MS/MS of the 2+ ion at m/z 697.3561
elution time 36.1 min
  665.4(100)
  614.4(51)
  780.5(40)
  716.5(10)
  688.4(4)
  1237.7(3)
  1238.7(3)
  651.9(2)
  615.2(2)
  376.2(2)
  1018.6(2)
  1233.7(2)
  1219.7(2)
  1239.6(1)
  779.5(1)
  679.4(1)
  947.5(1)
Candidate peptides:
1) (+304.21)-AAM(+15.99)ADPDQVR, probability 45%
2) (+304.21)-AAM(+15.99)ADPAAAER, probability 35%
Annotated peaks (best match): 665.4: b4, 614.4: y5, 780.5: b5, 688.4: precursor-18^2, 615.2: y5 isotope, 376.2: b1, 1018.6: y9, 1219.7: b9, 947.5: y8

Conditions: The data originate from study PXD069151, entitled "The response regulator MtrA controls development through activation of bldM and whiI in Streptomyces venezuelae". The biological material was derived from Streptomyces venezuelae. Conditions of this sample: strain: NRRL B-65442; material: mycelium from agar colonies; time: 5 days; mixed channels: wild type and mtrA deletion, each on MYM agar and R2YE agar; genome: NZ_CP018074.1. Proteins were cut into peptides with trypsin. Acquisition details: instrument Orbitrap Eclipse, fragmentation CID. Expect fragment mass errors of up to 0.5 m/z.